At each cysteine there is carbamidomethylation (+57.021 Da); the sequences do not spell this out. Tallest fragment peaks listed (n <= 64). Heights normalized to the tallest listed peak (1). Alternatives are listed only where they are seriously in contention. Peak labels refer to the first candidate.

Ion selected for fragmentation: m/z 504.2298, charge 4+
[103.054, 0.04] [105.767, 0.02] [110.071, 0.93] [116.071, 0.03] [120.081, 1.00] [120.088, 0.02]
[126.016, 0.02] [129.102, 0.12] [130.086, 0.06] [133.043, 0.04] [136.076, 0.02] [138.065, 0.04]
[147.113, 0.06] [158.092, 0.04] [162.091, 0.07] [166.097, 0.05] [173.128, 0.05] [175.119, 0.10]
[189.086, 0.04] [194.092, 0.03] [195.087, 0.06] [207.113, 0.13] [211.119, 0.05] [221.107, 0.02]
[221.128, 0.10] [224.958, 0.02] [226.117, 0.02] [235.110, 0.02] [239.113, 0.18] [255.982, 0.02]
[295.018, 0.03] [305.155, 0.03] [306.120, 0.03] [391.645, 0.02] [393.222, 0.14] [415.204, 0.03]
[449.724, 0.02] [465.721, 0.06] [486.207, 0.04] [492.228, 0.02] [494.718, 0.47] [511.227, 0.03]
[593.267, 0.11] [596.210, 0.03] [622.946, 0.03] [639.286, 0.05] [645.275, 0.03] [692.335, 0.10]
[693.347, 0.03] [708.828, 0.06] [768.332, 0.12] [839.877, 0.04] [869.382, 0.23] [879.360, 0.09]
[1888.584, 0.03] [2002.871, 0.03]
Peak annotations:
| m/z | ion |
|---|---|
| 110.071 | H immonium |
| 120.081 | F immonium |
| 129.102 | y1-H2O+ |
| 130.086 | y1-NH3+ |
| 133.043 | C(cam) immonium |
| 147.113 | y1+ |
| 189.086 | internal ST |
| 207.113 | a2+ |
| 211.119 | internal TH-CO |
| 235.110 | b2+ |
| 239.113 | internal TH |
| 415.204 | y7++ |
| 465.721 | y8++ |
| 492.228 | y4+ |
| 511.227 | y13+++ |
| 593.267 | y5+ |
| 622.946 | y16+++ |
| 692.335 | y6+ |
| 708.828 | y12++ |
| 839.877 | y14++ |
Best candidate: FSTFDKDQDTHVTNCAK (prob. 99%)
Formula: C85H128N24O31S | Calculated monoisotopic mass: 2012.8898 Da | Mass error: +0.1 ppm | Explained intensity: 58% | Bond coverage: 11 of 16 | Protein: Microfibril-associated glycoprotein 4 (MFAP4, B5XCK0) | Precursor neutral mass: 2012.890 Da

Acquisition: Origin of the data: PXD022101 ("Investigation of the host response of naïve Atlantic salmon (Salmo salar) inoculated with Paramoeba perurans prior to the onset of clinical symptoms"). The sample originates from Salmo salar. Conditions of this sample: material: blood serum. Cleaved with trypsin. Instrument = Q Exactive; fragmentation = HCD.